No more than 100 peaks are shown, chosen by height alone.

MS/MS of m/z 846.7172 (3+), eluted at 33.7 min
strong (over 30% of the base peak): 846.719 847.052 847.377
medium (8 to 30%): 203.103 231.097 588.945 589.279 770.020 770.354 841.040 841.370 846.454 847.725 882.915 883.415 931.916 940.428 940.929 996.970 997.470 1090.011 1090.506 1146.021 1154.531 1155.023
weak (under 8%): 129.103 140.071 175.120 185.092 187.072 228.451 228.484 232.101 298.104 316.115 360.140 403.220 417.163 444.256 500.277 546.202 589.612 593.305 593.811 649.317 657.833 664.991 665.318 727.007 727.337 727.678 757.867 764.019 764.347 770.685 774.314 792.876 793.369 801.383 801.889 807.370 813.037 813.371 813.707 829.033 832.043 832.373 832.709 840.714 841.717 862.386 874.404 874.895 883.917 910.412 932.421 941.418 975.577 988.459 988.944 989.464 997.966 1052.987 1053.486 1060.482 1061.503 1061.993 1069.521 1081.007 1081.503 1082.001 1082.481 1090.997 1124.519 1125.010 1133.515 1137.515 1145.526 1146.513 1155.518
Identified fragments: 847.052 precursor+++ M+1, 846.719 precursor+++, 203.103 a2, 231.097 b2, 883.415 y15++ M+1, 882.915 y15++, 1155.023 y20++ M+1, 1154.531 y20++, 940.428 y16++, 770.354 y20+++ M+1, 1090.506 y19++ M+1, 1090.011 y19++, 931.916 y16-NH3++, 770.020 y20+++, 940.929 y16++ M+1, 1146.021 y20-NH3++, 997.470 y17++ M+1, 996.970 y17++, 1146.513 y20-NH3++ M+1, 840.714 precursor-H2O+++, 1155.518 y20++ M+2, 874.404 y15-NH3++, 1082.001 y19-NH3++ M+1, 593.305 y10++, 932.421 y16-NH3++ M+1, 727.337 y19+++ M+1, 727.007 y19+++, 988.459 y17-NH3++, 801.383 y14++, 883.917 y15++ M+2, 813.371 y21+++ M+1, 1081.503 y19-NH3++, 813.037 y21+++, 770.685 y20+++ M+2, 546.202 b5, 657.833 y11++, 727.678 y19+++ M+2, 997.966 y17++ M+2, 1145.526 y20-H2O++, 801.889 y14++ M+1, 593.811 y10++ M+1, 360.140 b3, 175.120 y1, 792.876 y14-NH3++, 1061.503 y18++, 1081.007 y19-H2O++, 316.115 int(EEG), 187.072 int(EG), 813.707 y21+++ M+2, 757.867 y13++, 1052.987 y18-NH3++, 417.163 b4, 232.101 b2 M+1, 774.314 b7, 649.317 y11-NH3++, 298.104 int(EEG-H2O), 444.256 y4, 500.277 y8++, 1053.486 y18-NH3++ M+1
Rank 1: TEEGEIDYSAEEGENRREATPR (prob. 0.99)
Elemental formula: C102H160N32O44
Organism: Homo sapiens
Neutral mass: 2537.130 Da
Order not fixed by the main ion series: A10-E11, G13-E14, N15-E18, A19-P21

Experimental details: Derived from Homo sapiens. Digestion was done with trypsin. Mass spectrometer: Orbitrap Exploris 480. Fragmentation method: HCD.